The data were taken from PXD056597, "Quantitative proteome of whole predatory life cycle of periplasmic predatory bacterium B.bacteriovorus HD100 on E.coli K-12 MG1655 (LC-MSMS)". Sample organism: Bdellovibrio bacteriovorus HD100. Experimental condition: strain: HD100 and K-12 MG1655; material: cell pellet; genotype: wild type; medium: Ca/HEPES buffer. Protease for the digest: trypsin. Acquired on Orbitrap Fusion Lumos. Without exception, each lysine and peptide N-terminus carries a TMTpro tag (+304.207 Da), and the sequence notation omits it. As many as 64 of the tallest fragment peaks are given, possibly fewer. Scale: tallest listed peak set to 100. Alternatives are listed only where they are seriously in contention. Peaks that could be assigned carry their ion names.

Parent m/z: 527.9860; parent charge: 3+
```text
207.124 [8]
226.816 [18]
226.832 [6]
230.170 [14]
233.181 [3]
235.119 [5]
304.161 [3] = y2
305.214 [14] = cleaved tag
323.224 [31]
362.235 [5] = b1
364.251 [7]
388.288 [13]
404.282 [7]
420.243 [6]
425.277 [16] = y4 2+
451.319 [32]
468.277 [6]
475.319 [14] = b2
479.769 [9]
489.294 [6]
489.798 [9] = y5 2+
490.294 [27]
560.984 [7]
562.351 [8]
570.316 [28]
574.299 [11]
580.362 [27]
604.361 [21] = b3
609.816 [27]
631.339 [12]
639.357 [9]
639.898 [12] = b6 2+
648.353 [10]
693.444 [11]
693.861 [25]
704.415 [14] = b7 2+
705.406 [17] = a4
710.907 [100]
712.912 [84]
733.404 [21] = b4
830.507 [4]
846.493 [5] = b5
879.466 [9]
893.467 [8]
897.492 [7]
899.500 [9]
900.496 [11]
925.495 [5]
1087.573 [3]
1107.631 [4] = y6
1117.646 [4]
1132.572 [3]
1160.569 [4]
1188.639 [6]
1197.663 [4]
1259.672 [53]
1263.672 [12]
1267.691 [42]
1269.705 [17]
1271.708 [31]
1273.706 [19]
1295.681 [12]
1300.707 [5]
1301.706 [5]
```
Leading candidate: GLEEIKER (0.90)
Modified residues: only the fixed ones; Formula: C57[13C]14H122N14[15N]4O21; Calculated monoisotopic mass: 1580.9383 Da; Share of listed intensity explained: 16%; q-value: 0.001